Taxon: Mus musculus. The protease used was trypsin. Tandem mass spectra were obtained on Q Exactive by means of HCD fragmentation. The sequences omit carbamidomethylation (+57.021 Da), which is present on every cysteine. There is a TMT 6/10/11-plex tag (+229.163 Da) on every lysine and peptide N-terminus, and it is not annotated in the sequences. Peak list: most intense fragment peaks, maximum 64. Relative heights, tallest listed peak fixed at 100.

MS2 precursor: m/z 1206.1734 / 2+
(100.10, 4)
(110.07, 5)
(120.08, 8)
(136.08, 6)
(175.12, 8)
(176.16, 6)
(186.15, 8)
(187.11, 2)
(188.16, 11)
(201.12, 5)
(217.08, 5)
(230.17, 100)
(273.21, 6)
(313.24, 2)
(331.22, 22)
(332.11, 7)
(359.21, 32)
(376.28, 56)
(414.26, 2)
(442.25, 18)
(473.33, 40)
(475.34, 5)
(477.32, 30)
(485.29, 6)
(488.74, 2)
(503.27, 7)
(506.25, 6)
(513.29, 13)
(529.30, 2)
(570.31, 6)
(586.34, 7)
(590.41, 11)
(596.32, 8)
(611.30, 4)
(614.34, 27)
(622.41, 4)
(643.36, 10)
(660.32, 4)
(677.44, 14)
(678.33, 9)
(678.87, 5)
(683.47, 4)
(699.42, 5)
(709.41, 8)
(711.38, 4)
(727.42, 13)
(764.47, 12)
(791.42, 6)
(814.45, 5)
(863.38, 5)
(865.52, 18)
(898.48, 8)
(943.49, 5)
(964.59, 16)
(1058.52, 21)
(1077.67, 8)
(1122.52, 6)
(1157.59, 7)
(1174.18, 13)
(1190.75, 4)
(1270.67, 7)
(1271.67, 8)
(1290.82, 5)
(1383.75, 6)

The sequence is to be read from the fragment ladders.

Taking the precursor at m/z 1206.1734 with its charge of 2+, we get a neutral mass of 2410.332 Da.

y ions read from the C-terminal end; the starting point is water plus a proton (19.018):
y1 376.28: +357.26 = K(+229.16)
y2 477.32: +101.04 = T
y3 590.41: +113.09 = L/I
y4 677.44: +87.03 = S
y5 764.47: +87.03 = S
y6 865.52: +101.05 = T
y7 964.59: +99.07 = V
y8 1077.67: +113.08 = L/I
y9 1190.75: +113.08 = L/I
What remains between the final y ion and the whole peptide (MH+)? 1220.59 = residues left unassigned

b series | from N-terminus | start H+ (1.007):
b1 359.21: +358.20 = E with the terminal +229.16
b2 506.25: +147.04 = M(+15.99)
b4 678.33: +172.08 = possibly A + T
b5 791.42: +113.09 = L/I
b? 1122.52: +331.10 = residues left unassigned

Between the cleavages of b 1122.52 and y 1190.75, by the precursor mass: 99.08 = V

Reading, N- to C-terminus: EM[Oxidation][172.08 Da]L[331.10 Da]VLLVTSSLTK (unresolved stretches are given as masses). Read L as L or I.

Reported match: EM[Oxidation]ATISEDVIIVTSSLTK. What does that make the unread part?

The gap of 172.08 is AT, calculated 172.085.
The gap of 331.10 is SED, calculated 331.102.
Its calculated mass is 2410.328 Da, and the precursor gives 2410.332.

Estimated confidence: 99%
Fragment ions:
376.28	y1
477.32	y2
590.41	y3
677.44	y4
764.47	y5
865.52	y6
964.59	y7
1077.67	y8
1190.75	y9
359.21	b1
506.25	b2
678.33	b4
791.42	b5
1122.52	b8
442.25	b2-CH4SO
513.29	b3-CH4SO
614.34	b4-CH4SO
660.32	b4-H2O
727.42	b5-CH4SO
814.45	b6-CH4SO
943.49	b7-CH4SO
1058.52	b8-CH4SO
1157.59	b9-CH4SO
1270.67	b10-CH4SO
1383.75	b11-CH4SO
331.22	a1
1174.18	p-CH4SO²⁺
332.11	internal-SED
230.17	whole tag
1271.67	b10-CH4SO+i